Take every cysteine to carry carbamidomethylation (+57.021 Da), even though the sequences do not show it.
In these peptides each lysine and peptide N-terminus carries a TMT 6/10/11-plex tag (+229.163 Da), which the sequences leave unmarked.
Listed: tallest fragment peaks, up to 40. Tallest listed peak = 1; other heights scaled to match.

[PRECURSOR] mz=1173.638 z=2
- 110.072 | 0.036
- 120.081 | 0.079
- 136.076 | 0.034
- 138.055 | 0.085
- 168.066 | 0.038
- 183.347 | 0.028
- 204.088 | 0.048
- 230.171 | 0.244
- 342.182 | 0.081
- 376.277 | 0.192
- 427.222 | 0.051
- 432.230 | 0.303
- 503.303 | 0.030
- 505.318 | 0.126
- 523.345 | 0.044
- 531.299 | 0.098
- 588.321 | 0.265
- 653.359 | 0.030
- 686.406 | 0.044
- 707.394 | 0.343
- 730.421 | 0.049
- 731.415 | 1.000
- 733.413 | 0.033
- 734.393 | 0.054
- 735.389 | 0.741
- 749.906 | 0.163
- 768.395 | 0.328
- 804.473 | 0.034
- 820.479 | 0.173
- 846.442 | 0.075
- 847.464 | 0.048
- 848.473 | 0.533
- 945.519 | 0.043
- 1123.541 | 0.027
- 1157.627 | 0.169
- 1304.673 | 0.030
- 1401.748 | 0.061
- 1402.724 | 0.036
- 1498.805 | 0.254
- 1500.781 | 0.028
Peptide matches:
1. SDVGFLPPFPTLDPEEK 99%
Mods: only the fixed ones | Monoisotopic mass: 2345.2561 Da | Bonds covered: 11 of 16 | Precursor neutral mass: 2345.261 Da | Order not fixed by the main ion series: S1-D2, P8-F9, P10-L12, P14-E15
Annotated peaks: y4+ 731.415 | b5+ 735.389 | b6+ 848.473 | a5+ 707.394 | b2+ 432.230 | b4+ 588.321 | y11+ 1498.805 | cleaved tag 230.171 | y1+ 376.277 | a6+ 820.479 | y8+ 1157.627 | y11++ 749.906 | y2+ 505.318 | b3+ 531.299 | internal-PPF 342.182 | imm. F 120.081 | y5+ 846.442 | y10+ 1401.748 | internal-PTLD 427.222 | b7+ 945.519 | a3+ 503.303

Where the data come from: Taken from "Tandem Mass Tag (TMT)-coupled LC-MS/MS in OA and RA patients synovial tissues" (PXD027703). The material is from Homo sapiens. Sample conditions: run type: fraction series; material: synovial tissue; mixed groups: rheumatoid arthritis pools and osteoarthritis pools; extract: high pH reversed-phase peptide fraction. The peptides result from digestion with trypsin. Acquired on Q Exactive with HCD.